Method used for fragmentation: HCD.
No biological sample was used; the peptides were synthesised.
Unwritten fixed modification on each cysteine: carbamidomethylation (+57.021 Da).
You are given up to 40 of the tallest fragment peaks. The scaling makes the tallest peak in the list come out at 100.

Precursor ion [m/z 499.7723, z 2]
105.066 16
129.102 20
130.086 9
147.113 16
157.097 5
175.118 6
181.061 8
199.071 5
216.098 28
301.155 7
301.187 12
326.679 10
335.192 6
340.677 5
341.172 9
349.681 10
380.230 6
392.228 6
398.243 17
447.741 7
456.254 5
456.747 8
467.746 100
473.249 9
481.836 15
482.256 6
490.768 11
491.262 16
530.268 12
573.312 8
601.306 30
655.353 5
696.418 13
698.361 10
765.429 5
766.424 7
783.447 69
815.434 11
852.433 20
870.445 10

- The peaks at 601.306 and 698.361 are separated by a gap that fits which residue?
  Difference 97.055, in line with proline (P) (residue mass 97.053).

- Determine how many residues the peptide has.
  A total of 10 residues.

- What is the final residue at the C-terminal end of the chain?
  Lysine, written K.

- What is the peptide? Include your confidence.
  1. SQSARAPPGK [firm]

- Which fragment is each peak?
  129.10 -> y1-H2O; 130.09 -> y1-NH3; 147.11 -> y1; 199.07 -> b2-NH3; 216.10 -> b2; 301.16 -> b6++; 301.19 -> y3; 340.68 -> b7-H2O++; 341.17 -> b7-NH3++; 349.68 -> b7++; 380.23 -> y4-H2O; 392.23 -> y8++; 398.24 -> y4; 447.74 -> y9-NH3++; 456.25 -> y9++; 490.77 -> p-H2O++; 491.26 -> p-NH3++; 530.27 -> b5; 573.31 -> a6; 601.31 -> b6; 696.42 -> y7; 698.36 -> b7; 765.43 -> y8-H2O; 766.42 -> y8-NH3; 783.45 -> y8; 852.43 -> b9

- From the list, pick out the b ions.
  b2, b5, b6, b7 and b9.